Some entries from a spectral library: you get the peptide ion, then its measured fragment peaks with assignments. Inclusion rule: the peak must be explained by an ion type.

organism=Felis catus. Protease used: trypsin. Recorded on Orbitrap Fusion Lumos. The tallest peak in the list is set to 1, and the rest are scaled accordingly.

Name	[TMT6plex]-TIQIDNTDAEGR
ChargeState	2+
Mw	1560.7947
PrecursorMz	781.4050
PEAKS
	158.0919 0.092 [y1-17]
	175.1181 0.194 [y1]
	215.1127 0.124 [y2-17]
	230.1693 0.589 [whole tag]
	232.1395 0.506 [y2]
	303.2216 0.207 [a1]
	331.2165 0.548 [b1]
	416.3062 0.141 [a2]
	426.2890 0.096 [b2-18]
	432.2188 1.000 [y4]
	444.3006 0.239 [b2]
	544.3627 0.125 [a3]
	572.3585 0.629 [b3]
	685.4423 0.330 [b4]
	745.3078 0.101 [y7-17]
	762.3346 0.714 [y7]
	772.3979 0.156 [p-18(2+)]
	772.8887 0.193 [p-17(2+)]
	800.4677 0.706 [b5]
	877.3586 0.213 [y8]
	914.5082 0.178 [b6]
	990.4440 0.251 [y9]
	1101.4752 0.097 [y10-17]
	1118.5039 0.240 [y10]
	1130.5822 0.436 [b8]
	1201.6122 0.105 [b9]
	1231.5857 0.307 [y11]
	1330.6599 0.188 [b10]
$$$$
Confidence: confident, 99%

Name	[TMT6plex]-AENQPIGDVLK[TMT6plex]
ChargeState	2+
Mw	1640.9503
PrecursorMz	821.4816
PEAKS
	230.1696 1.000 [whole tag]
	273.2118 0.175 [a1]
	301.2065 0.275 [b1]
	376.2754 0.643 [y1]
	402.2535 0.161 [a2]
	430.2499 0.343 [b2]
	489.3601 0.251 [y2]
	516.2983 0.144 [a3]
	544.2923 0.412 [b3]
	588.4278 0.671 [y3]
	644.3560 0.430 [a4]
	672.3513 0.792 [b4]
	703.4503 0.111 [y4]
	760.4763 0.405 [y5]
	812.4758 0.150 [p-18(2+)]
	812.9680 0.576 [p-17(2+)]
	882.4884 0.194 [b6]
	970.6130 0.882 [y7]
	1054.5365 0.554 [b8]
	1153.6084 0.173 [b9]
	1212.7056 0.133 [y9]
	1266.6863 0.191 [b10]
$$$$
Confidence: confident, 99%

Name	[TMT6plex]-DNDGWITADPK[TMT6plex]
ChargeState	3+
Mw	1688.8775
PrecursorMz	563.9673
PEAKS
	145.0965 0.050 [int. TA-28]
	159.0909 0.167 [immonium W]
	173.0913 0.038 [int. TA]
	230.1692 0.152 [whole tag]
	237.1669 0.124 [y2(2+)]
	288.1181 0.062 [int. TAD]
	376.2746 0.264 [y1]
	473.3271 1.000 [y2]
	574.2654 0.140 [b3]
	588.3544 0.091 [y3]
	631.2867 0.348 [b4]
	659.3906 0.068 [y4]
	760.4366 0.091 [y5]
	789.3699 0.249 [a5]
	817.3650 0.560 [b5]
	930.4491 0.083 [b6]
$$$$
Confidence: confident, 99%

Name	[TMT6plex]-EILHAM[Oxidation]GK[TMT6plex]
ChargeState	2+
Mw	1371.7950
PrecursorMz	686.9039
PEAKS
	110.0708 0.061 [immonium H]
	230.1692 0.139 [whole tag]
	359.2118 0.124 [b1]
	376.2753 0.055 [y1]
	444.2997 0.064 [a2]
	472.2942 0.100 [b2]
	516.3321 0.097 [y3-64]
	585.3788 0.167 [b3]
	587.3696 0.095 [y4-64]
	654.9043 1.000 [p-64(2+)]
	694.4426 0.073 [a4]
	722.4380 0.059 [b4]
	793.4781 0.052 [b5]
$$$$
Confidence: confident, 99%